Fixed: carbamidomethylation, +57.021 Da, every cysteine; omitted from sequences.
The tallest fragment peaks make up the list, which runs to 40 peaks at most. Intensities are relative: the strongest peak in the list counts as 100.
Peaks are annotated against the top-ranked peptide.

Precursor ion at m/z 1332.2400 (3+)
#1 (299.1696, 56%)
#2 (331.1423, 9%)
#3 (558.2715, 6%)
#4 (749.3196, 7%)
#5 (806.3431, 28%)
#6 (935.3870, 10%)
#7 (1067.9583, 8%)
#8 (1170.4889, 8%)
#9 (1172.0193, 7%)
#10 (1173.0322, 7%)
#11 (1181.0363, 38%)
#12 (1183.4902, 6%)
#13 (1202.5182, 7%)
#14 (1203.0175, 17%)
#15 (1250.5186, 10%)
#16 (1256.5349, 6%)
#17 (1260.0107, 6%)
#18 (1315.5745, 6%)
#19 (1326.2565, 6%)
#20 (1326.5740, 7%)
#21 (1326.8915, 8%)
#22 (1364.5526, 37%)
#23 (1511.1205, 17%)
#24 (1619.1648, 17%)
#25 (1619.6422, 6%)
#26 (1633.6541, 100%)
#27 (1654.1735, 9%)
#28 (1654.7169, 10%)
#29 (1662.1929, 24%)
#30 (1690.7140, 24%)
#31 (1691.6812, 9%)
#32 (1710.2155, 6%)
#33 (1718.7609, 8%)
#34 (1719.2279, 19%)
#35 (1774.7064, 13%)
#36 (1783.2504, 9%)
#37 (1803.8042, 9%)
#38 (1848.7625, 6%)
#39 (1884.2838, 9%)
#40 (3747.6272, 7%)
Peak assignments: 299.17 [b3], 331.14 [internal QAM], 558.27 [b5], 749.32 [y9], 806.34 [y10], 935.39 [y11], 1172.02 [b20-H2O++], 1181.04 [b20++], 1203.02 [y23++], 1250.52 [y13], 1315.57 [b23++], 1326.26 [precursor-H2O+++], 1326.57 [precursor-NH3+++], 1511.12 [y28++], 1619.16 [y30++], 1654.17 [y31-NH3++], 1710.22 [y32-H2O++], 1719.23 [y32++], 1774.71 [y33-NH3++], 1783.25 [y33++], 1848.76 [y34++], 1884.28 [y35++]
Plausible peptides:
1. VQAMQISSEKEEDDNEKRQDPGDN[Deamidated]WEEGGGGGGGMEK [favoured]
2. VQAMQISSEKEEDDNEKRQDPGDNWEEGGGGGGGMEK as its M+1 isotope [outside chance]
3. VQAMQISSEKEEDDN[Deamidated]EKRQDPGDNWEEGGGGGGGMEK [outside chance]
Protein's organism: Homo sapiens

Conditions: This one is from Homo sapiens. Proteomic study of a single rheumatoid arthritis patient with inadequate response to DMARDs, sampled before and after 4 months of IL6 receptor inhibition with tocilizumab. Five leukocyte populations (CD14, CD4, CD8, CD19, CD56) were isolated by positive enrichment and profiled, with three replicate runs per population and time point. Conditions of this sample: clinical group: rheumatoid arthritis; material: CD14+ monocytes; treatment: tocilizumab; time: 4 months; method: LC-MS/MS Q Exactive. Digestion protease: trypsin. Fragmentation by HCD.